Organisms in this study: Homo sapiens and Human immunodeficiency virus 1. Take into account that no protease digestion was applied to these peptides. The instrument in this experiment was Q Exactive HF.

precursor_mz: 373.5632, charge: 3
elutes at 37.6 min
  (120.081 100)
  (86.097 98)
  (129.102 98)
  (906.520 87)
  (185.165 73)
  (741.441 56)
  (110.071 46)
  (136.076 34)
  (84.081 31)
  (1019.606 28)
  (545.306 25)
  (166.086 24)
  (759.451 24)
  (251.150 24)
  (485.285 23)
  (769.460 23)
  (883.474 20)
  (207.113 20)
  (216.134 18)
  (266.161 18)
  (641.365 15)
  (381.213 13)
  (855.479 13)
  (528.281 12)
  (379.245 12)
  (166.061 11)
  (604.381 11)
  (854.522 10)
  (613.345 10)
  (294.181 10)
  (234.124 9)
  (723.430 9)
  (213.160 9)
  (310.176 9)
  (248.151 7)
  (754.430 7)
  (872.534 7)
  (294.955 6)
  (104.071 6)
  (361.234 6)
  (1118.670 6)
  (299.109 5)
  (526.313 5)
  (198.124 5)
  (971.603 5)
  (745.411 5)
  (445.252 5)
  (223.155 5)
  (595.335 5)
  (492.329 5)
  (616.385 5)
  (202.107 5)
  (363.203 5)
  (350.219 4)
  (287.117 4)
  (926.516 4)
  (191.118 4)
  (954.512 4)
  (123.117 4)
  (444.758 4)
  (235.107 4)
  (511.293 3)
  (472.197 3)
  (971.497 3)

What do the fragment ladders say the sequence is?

Since the precursor at m/z 373.5632 has charge 3+, its neutral mass is 1117.668 Da.

The y ions, taken from the C-terminus, build up from water plus a proton (19.018):
y1 166.086: +147.068 = F
y2 294.181: +128.095 = K
y3 381.213: +87.032 = S
y4 528.281: +147.068 = F
y5 641.365: +113.084 = L/I
y6 769.460: +128.095 = K
y7 906.520: +137.060 = H
y8 1019.606: +113.086 = L/I
Going from the last y ion to the whole peptide (MH+): 99.07 = V

b series, N-terminal residue first, counted from a proton (1.007):
b2 213.160: +212.153 = a mass that would fit L/I + V
b3 350.219: +137.059 = H

The peptide comes out as VIHKIFSKF, calculated mass 1117.665 Da. The steps do not tell L from I, so the letters chosen there are not shown by the ladders.

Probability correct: 0.99
Peak assignments:
- y1, 166.086
- y2, 294.181
- y3, 381.213
- y4, 528.281
- y5, 641.365
- y6, 769.460
- y7, 906.520
- y8, 1019.606
- b2, 213.160
- b3, 350.219
- y3-H2O, 363.203
- y7-H2O 2+, 444.758
- y7-NH3 2+, 445.252
- a2, 185.165
- p, 1118.670
- internal SK-H2O, 198.124
- internal FS-CO, 207.113
- internal SK, 216.134
- internal IH-CO, 223.155
- internal FS, 235.107
- internal IH, 251.150
- internal HK, 266.161
- internal IHK, 379.245
- internal IHKI, 492.329
- internal HKIF, 526.313
- imm. K-NH3, 84.081
- imm. L/I, 86.097
- imm. H, 110.071
- imm. F, 120.081